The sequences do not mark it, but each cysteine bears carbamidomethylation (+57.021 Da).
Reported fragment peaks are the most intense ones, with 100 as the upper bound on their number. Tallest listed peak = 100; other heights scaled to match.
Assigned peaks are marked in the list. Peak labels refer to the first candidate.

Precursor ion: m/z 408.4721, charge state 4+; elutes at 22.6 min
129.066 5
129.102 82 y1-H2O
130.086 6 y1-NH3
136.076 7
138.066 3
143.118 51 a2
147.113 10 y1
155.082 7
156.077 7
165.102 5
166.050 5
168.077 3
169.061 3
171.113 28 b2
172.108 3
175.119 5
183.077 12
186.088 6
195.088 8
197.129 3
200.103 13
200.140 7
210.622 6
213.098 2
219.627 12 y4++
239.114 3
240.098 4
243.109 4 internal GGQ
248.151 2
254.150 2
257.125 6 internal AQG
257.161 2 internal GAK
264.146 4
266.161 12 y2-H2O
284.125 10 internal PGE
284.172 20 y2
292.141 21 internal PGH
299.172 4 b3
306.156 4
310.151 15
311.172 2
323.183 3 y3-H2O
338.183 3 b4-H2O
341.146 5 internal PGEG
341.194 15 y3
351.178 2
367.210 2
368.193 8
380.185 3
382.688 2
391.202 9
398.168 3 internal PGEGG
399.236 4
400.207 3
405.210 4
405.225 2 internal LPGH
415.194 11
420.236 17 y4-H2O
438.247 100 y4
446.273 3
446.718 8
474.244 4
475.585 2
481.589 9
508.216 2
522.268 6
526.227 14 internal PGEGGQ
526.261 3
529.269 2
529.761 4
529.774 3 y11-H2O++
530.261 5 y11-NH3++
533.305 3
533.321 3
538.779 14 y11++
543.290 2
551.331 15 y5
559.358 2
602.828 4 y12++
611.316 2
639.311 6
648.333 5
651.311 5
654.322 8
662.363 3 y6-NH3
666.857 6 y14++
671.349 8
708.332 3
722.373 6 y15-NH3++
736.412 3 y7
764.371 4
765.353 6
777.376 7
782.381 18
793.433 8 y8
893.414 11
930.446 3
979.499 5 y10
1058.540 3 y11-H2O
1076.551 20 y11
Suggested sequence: VAQGAKPGEGGQLPGHK
ID confidence: confident, 99%
Molecular formula: C70H115N23O22
Monoisotopic mass: 1629.8587 Da
Mass error: +0.4 ppm
Intensity explained: 61%
Backbone bonds with an ion: 12 of 16
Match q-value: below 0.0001
Probably mixed in: FQGIEDKTER (3+), giving y1 175.12, y3 405.21, y4 533.31, y5 648.33, y6 777.38

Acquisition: Species listed for the study: Sulfurospirillum multivorans and Sulfurospirillum cavolei NBRC 109482. Sample details: material: cells; extract: crude extract, short SDS gel cleanup. The peptides result from digestion with trypsin. Note that the data were acquired on Orbitrap Fusion with HCD fragmentation.